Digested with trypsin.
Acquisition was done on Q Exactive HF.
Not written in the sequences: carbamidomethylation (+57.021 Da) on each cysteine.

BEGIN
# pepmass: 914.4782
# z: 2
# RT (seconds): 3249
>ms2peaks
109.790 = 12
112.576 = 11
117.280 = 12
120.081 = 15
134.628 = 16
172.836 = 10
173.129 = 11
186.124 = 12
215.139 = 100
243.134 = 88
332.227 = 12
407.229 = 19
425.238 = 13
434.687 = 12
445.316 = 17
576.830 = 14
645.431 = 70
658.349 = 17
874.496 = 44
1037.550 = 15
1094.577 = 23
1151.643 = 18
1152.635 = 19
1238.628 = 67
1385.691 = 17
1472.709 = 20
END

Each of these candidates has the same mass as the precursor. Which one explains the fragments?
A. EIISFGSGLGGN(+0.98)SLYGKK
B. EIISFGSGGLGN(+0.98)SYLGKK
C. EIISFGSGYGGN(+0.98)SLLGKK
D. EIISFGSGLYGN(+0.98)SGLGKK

Answer: C, EIISFGSGYGGN(+0.98)SLLGKK. Matching the b and y ions to the spectrum gives 7 for A, 8 for B, 10 for C and 8 for D.

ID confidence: very high
Peak annotations:
- a(2), 215.139
- b(2), 243.134
- y(6), 645.431
- y(13), 1238.628
- y(9), 874.496
- y(11), 1094.577
- y(15), 1472.709
- y(14), 1385.691
- y(4), 445.316
- y(10), 1037.550
- imm(F), 120.081
- b(4)-H2O, 425.238
- y(3), 332.227
- internal GK, 186.124